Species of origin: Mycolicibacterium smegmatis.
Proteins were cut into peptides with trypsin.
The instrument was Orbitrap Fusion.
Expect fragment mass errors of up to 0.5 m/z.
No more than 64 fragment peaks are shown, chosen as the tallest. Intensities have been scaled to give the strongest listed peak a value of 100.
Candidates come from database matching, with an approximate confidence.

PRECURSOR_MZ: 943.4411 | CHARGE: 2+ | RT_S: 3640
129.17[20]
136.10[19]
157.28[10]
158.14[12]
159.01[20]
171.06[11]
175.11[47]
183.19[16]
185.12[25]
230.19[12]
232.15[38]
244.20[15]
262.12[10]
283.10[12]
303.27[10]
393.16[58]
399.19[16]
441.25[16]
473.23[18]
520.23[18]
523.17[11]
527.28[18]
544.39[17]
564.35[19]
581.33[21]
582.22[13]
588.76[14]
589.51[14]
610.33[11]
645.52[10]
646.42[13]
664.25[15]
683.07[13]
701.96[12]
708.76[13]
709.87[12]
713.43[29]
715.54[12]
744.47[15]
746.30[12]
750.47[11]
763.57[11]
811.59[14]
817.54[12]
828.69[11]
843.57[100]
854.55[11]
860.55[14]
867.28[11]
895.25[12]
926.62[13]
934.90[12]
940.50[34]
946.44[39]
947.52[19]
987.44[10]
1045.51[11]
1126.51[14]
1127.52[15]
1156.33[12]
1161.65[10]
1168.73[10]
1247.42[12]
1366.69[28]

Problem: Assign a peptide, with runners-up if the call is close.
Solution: AEYRPITDTEAMDAFR
Estimated probability: 99%
Alternative assignments: none

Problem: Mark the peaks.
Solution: y(14)^2 at 843.57; y(3) at 393.16; y(1) at 175.11; b(8) at 946.44; y(8) at 940.50; b(6)-17 at 713.43; y(12) at 1366.69; imm(Y) at 136.10; b(8)+i at 947.52; b(4) at 520.23

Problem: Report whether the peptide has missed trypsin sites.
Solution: Missed sites: 0.

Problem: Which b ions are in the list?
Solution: b4 and b8.

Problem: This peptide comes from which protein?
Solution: Tryptophan synthase beta chain (trpB, I7G1G4), residues 344 to 359.